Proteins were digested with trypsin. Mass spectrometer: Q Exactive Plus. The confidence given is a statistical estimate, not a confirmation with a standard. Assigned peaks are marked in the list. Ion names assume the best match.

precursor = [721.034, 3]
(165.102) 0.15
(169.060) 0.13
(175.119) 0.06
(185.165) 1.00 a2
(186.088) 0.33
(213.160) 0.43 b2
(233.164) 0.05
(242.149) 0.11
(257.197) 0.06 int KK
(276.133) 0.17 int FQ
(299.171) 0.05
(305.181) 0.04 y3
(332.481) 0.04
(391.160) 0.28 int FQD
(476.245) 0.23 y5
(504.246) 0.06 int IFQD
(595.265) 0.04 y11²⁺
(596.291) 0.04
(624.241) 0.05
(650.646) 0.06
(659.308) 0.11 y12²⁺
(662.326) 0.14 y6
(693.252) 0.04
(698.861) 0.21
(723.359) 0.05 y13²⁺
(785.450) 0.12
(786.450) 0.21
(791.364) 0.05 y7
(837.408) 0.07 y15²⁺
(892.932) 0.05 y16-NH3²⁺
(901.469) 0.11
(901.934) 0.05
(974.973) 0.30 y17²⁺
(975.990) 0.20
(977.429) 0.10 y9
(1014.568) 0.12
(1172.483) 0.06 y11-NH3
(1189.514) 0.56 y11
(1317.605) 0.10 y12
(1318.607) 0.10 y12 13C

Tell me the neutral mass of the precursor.
Subtract 1.00728 from the m/z and multiply the result by 3: 2160.080 Da.

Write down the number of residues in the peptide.
Number of residues: 19.

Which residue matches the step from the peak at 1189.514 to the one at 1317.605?
The peaks are 128.091 apart, matching lysine (K) with residue mass 128.095.

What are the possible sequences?
VIFQDIKKPDADEWGNGTK
Confidence in the match: 99%

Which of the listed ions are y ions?
y3, y5, y6, y7, y9, y11, y12, y13, y15 and y17.

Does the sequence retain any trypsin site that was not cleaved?
Uncut after K7; total 1.

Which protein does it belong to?
Ferritin (MGC53066, Q7ZWW3), residues 79 to 97.